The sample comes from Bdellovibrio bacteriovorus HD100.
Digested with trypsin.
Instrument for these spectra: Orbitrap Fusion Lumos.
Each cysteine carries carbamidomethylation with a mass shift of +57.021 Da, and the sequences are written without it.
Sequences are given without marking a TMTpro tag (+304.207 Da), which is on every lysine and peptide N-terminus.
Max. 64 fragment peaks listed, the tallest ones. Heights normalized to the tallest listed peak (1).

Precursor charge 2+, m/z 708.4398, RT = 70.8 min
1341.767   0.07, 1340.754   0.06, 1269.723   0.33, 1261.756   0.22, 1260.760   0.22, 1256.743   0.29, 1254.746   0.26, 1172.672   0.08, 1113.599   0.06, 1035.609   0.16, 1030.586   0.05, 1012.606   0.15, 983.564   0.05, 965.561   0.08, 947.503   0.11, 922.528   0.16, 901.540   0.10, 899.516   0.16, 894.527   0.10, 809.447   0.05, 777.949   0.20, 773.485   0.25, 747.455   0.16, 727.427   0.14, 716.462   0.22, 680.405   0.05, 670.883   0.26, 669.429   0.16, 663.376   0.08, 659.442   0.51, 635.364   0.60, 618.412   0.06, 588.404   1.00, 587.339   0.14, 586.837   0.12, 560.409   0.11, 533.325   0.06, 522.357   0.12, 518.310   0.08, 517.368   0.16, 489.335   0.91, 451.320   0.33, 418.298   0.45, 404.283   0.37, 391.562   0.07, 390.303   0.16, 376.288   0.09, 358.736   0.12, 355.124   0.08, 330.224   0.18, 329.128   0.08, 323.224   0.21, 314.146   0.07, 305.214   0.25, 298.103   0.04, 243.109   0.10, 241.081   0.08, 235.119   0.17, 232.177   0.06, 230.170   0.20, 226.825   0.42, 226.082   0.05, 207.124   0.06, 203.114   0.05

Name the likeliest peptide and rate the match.
  VITEFAK, firm, 99%

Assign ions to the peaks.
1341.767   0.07 unassigned, 1340.754   0.06 unassigned, 1269.723   0.33 unassigned, 1261.756   0.22 unassigned, 1260.760   0.22 unassigned, 1256.743   0.29 unassigned, 1254.746   0.26 unassigned, 1172.672   0.08 unassigned, 1113.599   0.06 unassigned, 1035.609   0.16 unassigned, 1030.586   0.05 unassigned, 1012.606   0.15 y_6, 983.564   0.05 unassigned, 965.561   0.08 b_6, 947.503   0.11 unassigned, 922.528   0.16 unassigned, 901.540   0.10 unassigned, 899.516   0.16 y_5, 894.527   0.10 b_5, 809.447   0.05 unassigned, 777.949   0.20 unassigned, 773.485   0.25 unassigned, 747.455   0.16 b_4, 727.427   0.14 unassigned, 716.462   0.22 unassigned, 680.405   0.05 unassigned, 670.883   0.26 unassigned, 669.429   0.16 y_3, 663.376   0.08 unassigned, 659.442   0.51 unassigned, 635.364   0.60 unassigned, 618.412   0.06 b_3, 588.404   1.00 unassigned, 587.339   0.14 unassigned, 586.837   0.12 unassigned, 560.409   0.11 unassigned, 533.325   0.06 unassigned, 522.357   0.12 y_2, 518.310   0.08 unassigned, 517.368   0.16 b_2, 489.335   0.91 unassigned, 451.320   0.33 y_1, 418.298   0.45 unassigned, 404.283   0.37 b_1, 391.562   0.07 unassigned, 390.303   0.16 unassigned, 376.288   0.09 a_1, 358.736   0.12 unassigned, 355.124   0.08 unassigned, 330.224   0.18 unassigned, 329.128   0.08 unassigned, 323.224   0.21 unassigned, 314.146   0.07 unassigned, 305.214   0.25 tag ion, 298.103   0.04 unassigned, 243.109   0.10 unassigned, 241.081   0.08 unassigned, 235.119   0.17 unassigned, 232.177   0.06 unassigned, 230.170   0.20 unassigned, 226.825   0.42 unassigned, 226.082   0.05 unassigned, 207.124   0.06 unassigned, 203.114   0.05 unassigned

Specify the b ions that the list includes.
b1, b2, b3, b4, b5 and b6.